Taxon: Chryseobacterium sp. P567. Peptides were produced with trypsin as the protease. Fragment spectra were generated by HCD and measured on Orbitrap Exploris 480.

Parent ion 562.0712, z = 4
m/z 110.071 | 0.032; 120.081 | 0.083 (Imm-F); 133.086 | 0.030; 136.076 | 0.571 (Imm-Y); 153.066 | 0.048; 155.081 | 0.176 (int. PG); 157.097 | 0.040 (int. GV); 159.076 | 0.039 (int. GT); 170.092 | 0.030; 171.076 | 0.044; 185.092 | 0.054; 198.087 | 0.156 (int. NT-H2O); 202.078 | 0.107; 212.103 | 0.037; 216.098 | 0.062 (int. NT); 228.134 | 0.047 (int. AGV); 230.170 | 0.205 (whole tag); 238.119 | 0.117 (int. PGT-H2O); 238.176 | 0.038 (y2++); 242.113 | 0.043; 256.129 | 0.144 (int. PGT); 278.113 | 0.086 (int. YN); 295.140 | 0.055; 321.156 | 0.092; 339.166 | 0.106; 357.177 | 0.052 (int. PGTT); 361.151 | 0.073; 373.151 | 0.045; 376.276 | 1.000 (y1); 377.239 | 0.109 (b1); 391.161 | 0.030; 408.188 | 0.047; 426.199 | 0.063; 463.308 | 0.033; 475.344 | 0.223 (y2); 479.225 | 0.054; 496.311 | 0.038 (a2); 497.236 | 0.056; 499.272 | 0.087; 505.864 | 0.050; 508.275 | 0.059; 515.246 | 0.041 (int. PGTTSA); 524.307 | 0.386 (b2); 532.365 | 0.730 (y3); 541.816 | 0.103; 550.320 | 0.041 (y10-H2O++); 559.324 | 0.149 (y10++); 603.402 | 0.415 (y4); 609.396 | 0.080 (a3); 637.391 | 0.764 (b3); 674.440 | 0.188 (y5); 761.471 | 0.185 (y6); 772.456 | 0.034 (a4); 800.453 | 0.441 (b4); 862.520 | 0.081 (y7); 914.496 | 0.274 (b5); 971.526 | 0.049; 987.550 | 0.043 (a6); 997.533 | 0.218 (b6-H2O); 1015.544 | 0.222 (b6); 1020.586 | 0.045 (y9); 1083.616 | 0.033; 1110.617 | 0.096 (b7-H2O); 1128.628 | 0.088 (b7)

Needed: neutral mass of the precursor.
2244.256 Da, where the mass equals 4 times (m/z − 1.00728).

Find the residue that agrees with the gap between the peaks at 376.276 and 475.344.
Gap 99.068: valine (V), residue mass 99.068.

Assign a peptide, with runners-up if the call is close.
#1 [TMT6plex]-FFIYNTLPGTTSAAGVK[TMT6plex] 99%

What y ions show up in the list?
y1, y2, y3, y4, y5, y6, y7, y9 and y10.

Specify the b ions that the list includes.
b1, b2, b3, b4, b5, b6 and b7.

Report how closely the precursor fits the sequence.
Compared with the calculated m/z (562.0713), the error amounts to -0.1 ppm.

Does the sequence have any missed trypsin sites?
None were missed.